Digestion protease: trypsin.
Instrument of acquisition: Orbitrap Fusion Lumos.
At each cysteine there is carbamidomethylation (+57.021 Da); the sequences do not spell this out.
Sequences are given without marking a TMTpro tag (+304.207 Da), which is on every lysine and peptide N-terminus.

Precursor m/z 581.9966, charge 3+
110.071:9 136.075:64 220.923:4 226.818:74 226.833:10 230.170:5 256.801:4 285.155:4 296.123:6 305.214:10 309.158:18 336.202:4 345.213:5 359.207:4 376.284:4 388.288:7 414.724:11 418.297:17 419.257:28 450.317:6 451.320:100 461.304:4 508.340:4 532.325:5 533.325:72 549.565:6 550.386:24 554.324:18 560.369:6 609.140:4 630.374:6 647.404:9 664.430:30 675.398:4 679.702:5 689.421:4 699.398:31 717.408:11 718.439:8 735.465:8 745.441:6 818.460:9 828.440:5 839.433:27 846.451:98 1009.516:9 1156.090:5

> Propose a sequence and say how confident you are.
LDPSEYANVK
Match confidence: secure

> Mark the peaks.
y1 (451.320), b5 (846.451), b2 (533.325), imm. Y (136.075), b4-H2O (699.398), y3 (664.430), y2 (550.386), b1 (418.297), b4 (717.408), cleaved tag (305.214), y3-NH3 (647.404), b6 (1009.516), a5 (818.460), y4 (735.465), y4-NH3 (718.439), b3 (630.374), b5-H2O (828.440), ANV internal (285.155)